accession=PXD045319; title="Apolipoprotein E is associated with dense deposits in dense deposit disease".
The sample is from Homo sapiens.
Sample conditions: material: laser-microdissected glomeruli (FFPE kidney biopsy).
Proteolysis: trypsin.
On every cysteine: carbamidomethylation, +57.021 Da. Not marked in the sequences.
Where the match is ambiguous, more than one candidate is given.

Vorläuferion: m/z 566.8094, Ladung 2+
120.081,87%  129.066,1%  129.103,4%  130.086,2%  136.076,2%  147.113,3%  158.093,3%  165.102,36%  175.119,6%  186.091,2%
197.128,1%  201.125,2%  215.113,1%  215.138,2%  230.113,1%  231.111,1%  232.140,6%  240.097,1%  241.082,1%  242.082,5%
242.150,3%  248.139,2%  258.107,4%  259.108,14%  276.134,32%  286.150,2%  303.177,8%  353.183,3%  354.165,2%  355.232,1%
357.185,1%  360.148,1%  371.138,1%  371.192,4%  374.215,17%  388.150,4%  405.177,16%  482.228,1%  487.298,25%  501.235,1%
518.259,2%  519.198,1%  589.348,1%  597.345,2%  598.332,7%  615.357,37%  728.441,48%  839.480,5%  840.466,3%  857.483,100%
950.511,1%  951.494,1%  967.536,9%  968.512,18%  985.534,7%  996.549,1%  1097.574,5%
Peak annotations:
mz,ion
120.081,F immonium
129.066,AG internal
158.093,y1-NH3
175.119,y1
215.113,y2-NH3
230.113,QE-CO internal
232.140,y2
240.097,QE-H2O internal
242.150,LQ internal
248.139,a2
258.107,QE internal
259.108,b2-NH3
276.134,b2
286.150,y3-NH3
303.177,y3
353.183,QEL-H2O internal
355.232,LQL internal
357.185,y4-NH3
371.192,QEL internal
374.215,y4
388.150,b3-NH3
405.177,b3
487.298,y5
501.235,b4-NH3
518.259,b4
598.332,y6-NH3
615.357,y6
728.441,y7
839.480,y8-H2O
857.483,y8
967.536,y9-H2O
968.512,y9-NH3
985.534,y9
Leading candidate: FQELQLAAGR 0.99
Modified residues: none | Elemental formula: C50H81N15O15 | Bond coverage: 9 of 9 | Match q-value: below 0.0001 | Neutral mass: 1131.604 Da | Stretches of unproven order: none